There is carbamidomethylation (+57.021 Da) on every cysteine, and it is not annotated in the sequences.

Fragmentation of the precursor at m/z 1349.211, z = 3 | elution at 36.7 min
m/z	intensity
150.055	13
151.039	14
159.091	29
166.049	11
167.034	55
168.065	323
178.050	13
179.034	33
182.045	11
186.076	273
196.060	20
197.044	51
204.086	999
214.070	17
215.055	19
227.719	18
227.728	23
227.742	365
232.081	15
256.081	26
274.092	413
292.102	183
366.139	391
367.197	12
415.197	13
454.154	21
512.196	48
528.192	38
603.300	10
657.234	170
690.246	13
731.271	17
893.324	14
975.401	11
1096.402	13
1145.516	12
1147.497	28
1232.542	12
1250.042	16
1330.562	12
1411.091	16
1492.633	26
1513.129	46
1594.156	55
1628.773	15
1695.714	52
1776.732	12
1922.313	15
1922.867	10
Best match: LDWLGNCSGLNDESYGYK carrying about 1955 Da of N-glycan of unsettled composition (90%)
Precursor neutral mass: 4044.611 Da
Fragment matches: 204.09 [HexNAc]; 274.09 [NeuAc-H2O]; 366.14 [HexHexNAc]; 168.07 [HexNAc-2H2O]; 186.08 [HexNAc-H2O]; 292.10 [NeuAc]; 657.23 [HexHexNAcNeuAc]; 528.19 [Hex2HexNAc]; 159.09 [immonium W]; 1147.50 [Y1(2+)]; 1411.09 [Y4(2+)]; 415.20 [b3]; 367.20 [y3]; 1232.54 [y11]; 1145.52 [y10]; 975.40 [y8]

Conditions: For digestion, trypsin was used. For these spectra the fragmentation method was HCD.